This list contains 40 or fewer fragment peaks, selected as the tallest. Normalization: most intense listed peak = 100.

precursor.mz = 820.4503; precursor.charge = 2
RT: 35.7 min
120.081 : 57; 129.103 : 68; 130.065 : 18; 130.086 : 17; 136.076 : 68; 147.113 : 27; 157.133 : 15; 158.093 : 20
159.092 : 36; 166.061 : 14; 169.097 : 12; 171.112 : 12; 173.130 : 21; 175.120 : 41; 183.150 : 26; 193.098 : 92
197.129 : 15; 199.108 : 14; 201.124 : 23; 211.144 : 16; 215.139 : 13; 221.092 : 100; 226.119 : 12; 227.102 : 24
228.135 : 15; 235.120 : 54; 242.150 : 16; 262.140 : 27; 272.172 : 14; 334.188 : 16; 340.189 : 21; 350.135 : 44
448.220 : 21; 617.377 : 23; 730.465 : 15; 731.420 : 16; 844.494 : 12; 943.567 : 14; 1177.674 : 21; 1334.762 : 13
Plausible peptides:
- GYEIPHVIGLLWDK (very high, 99%)
Modifications: none | Formula: C79H118N18O20 | Mass error: +5.5 ppm | Matched intensity: 65% | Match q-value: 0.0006 | Source protein: ATP citrate lyase, alpha subunit (aclA, A0A0K2G940) | Residues whose order the peaks leave open: G1-Y2, P5-H6, I8-L11
Labelled peaks: 129.103 -> y1-H2O; 130.086 -> y1-NH3; 136.076 -> imm Y; 147.113 -> y1; 159.092 -> imm W; 171.112 -> int IG; 183.150 -> int IP-CO; 193.098 -> a2; 211.144 -> int IP; 221.092 -> b2; 235.120 -> int PH; 262.140 -> y2; 334.188 -> int PHV; 340.189 -> int EIP; 350.135 -> b3; 448.220 -> y3; 617.377 -> int PHVIGL; 844.494 -> y7; 943.567 -> y8; 1177.674 -> y10

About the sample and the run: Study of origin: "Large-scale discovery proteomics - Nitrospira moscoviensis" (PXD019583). The material is from Nitrospira moscoviensis. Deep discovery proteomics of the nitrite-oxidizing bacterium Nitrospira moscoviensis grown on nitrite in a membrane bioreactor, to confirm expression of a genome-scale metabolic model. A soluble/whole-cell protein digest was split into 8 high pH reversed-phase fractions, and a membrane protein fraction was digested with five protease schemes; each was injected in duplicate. Sample conditions: strain: M-1; genome: NZ_CP011801.1; material: cells; medium: NOB mineral salts medium with nitrite; setting: membrane bioreactor, steady state; extract: membrane protein fraction (DDM solubilised). Protein digestion was performed with trypsin. Instrument used: Q Exactive.